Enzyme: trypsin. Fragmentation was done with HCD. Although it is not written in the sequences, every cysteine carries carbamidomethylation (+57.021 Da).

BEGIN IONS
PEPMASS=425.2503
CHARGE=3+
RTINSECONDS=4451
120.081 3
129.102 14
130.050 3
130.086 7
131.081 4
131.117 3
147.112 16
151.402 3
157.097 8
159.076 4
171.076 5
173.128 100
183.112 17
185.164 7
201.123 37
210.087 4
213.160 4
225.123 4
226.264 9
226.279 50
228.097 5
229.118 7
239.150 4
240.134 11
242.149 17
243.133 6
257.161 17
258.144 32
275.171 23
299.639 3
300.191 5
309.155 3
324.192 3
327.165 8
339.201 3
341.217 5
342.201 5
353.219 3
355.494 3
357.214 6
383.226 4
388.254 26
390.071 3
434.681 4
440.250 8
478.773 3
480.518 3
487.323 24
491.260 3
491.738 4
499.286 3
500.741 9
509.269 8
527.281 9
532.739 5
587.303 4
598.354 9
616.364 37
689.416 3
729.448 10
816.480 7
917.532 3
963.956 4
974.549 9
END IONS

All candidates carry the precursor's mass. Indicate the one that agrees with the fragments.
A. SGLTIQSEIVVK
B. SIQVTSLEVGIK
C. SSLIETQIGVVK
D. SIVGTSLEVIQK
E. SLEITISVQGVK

The answer is D, SIVGTSLEVIQK.

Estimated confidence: very strong, 99%
Marked peaks: 173.128 is a2, 616.364 is y5, 201.123 is b2, 258.144 is y2-NH3, 388.254 is y3, 487.323 is y4, 275.171 is y2, 183.112 is b2-H2O, 242.149 is int(IQ), 257.161 is y2-H2O, 147.112 is y1, 129.102 is y1-H2O, 729.448 is y6, 527.281 is b6-H2O, 974.549 is y9, 598.354 is y5-H2O, 157.097 is int(VG), 440.250 is b5-H2O, 130.086 is y1-NH3, 229.118 is int(EV), 185.164 is int(IV-CO), 816.480 is y7, 357.214 is b4, 243.133 is int(LE), 300.191 is b3, 341.217 is int(VIQ), 342.201 is int(LEV), 213.160 is int(IV), 159.076 is int(GT), 225.123 is int(LE-H2O), 131.081 is int(GT-CO), 324.192 is int(LEV-H2O), 339.201 is b4-H2O, 478.773 is y9-H2O²⁺, 917.532 is y8